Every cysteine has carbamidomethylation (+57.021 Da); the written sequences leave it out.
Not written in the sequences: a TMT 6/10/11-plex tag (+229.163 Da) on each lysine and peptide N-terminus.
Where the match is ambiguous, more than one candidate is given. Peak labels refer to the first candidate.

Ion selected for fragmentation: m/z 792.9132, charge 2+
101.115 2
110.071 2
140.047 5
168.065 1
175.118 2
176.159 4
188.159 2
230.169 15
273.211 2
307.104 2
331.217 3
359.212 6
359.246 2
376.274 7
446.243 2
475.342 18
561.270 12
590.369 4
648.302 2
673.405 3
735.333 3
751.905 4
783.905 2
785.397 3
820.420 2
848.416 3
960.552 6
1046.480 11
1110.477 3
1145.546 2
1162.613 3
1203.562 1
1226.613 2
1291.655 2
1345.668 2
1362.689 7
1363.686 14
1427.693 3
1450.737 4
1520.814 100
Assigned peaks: 376.27 = y1 +K, 475.34 = y2 +V, 590.37 = y3 +D, 1226.61 = y9, 359.21 = b1 +E, 446.24 = b2 +S, 561.27 = b3 +D, 648.30 = b4 +S, 735.33 = b5 +S, 848.42 = b6 +L, 1110.48 = b8 +M[+15.9949]D, 359.25 = y1-17, 673.41 = y4-64, 960.55 = y7-64, 1162.61 = y9-64, 1046.48 = b8-64, 1145.55 = b9-64, 331.22 = a1, 820.42 = a6, 783.91 = parent-18^2, 230.17 = intact tag
Suggested sequence: ESDSSLM[+15.9949]DVK, probability 0.99
Modified residues: oxidation on M7
Elemental formula: C60[13C]8H115N13[15N]2O25S
Calculated mass: 1583.8118 Da
Precursor mass error: +0.0 ppm
Protein match: VWFA domain-containing protein (NEMVEDRAFT_v1g207953, A7S7E3)
Taxon: Nematostella vectensis
Observed mass: 1583.812 Da
Residues whose order the peaks leave open: none

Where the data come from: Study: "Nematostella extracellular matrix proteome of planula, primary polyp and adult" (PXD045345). Sample organism: Nematostella vectensis. Conditions of this sample: material: decellularized mesoglea (extracellular matrix). The digestion used trypsin. Which instrument? Q Exactive.